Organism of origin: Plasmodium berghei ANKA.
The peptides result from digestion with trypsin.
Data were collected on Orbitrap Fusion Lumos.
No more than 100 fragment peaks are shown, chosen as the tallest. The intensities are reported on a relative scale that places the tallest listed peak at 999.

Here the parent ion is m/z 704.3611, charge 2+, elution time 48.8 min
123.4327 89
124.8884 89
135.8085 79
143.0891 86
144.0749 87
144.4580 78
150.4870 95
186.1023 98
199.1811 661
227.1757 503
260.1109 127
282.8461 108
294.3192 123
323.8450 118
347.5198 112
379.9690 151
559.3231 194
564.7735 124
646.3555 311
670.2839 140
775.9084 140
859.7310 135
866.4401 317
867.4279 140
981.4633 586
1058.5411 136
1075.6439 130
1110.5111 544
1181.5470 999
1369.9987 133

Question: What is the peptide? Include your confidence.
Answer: ILAEDGYSGVEVR, very high, 99%

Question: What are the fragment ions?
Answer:
* 559.3231 = y5
* 646.3555 = y6
* 866.4401 = y8
* 981.4633 = y9
* 1110.5111 = y10
* 1181.5470 = y11
* 227.1757 = b2
* 199.1811 = a2

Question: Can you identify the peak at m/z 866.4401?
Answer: m/z 866.4401: y8, the last 8 residues (GYSGVEVR), charge 1+.

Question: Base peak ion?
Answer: The peak at m/z 1181.5470 belongs to y11, i.e. the last 11 residues (AEDGYSGVEVR), charge 1+.

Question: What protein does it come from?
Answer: 40S ribosomal protein S3 (PBANKA_1329300, A0A509AQ19), residues 28 to 40.

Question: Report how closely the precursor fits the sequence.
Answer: The error is +2.5 ppm relative to the theoretical m/z of 704.3594.